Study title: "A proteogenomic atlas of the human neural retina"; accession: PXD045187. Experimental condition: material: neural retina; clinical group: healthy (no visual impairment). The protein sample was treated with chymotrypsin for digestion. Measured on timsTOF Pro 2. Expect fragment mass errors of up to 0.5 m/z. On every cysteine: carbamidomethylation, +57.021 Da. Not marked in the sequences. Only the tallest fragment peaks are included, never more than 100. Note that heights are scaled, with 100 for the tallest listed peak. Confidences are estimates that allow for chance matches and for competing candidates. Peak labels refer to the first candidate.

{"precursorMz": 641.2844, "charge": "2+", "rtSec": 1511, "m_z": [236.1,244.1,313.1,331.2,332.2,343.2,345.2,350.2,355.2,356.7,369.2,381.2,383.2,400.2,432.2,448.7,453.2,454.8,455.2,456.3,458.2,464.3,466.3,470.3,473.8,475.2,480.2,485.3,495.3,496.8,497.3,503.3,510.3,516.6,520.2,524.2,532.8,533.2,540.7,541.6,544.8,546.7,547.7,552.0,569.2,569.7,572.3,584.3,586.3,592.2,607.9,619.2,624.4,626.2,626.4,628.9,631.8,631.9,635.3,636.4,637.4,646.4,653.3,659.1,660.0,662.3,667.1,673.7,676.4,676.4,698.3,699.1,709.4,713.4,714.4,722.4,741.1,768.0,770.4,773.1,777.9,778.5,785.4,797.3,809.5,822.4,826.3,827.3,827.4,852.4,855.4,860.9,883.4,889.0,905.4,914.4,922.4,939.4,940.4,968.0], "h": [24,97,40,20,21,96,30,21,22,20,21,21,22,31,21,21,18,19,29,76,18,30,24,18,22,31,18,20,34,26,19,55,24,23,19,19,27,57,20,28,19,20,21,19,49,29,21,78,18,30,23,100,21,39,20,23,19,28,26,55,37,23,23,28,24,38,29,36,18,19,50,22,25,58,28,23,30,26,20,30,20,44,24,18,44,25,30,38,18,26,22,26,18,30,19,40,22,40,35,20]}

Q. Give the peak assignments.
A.
455.2: y4
569.2: y5 +N
698.3: y6 +E
826.3: y7 +Q
939.4: y8 +L
244.1: b2 +DQ
343.2: b3 +V
456.3: b4 +L
584.3: b5 +Q
713.4: b6 +E
827.3: b7 +N
914.4: b8 +S
350.2: y3-H2O
922.4: y8-NH3
699.1: y6 iso1
714.4: b6 iso1

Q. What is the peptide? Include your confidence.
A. DQVLQENSSDF (0.99)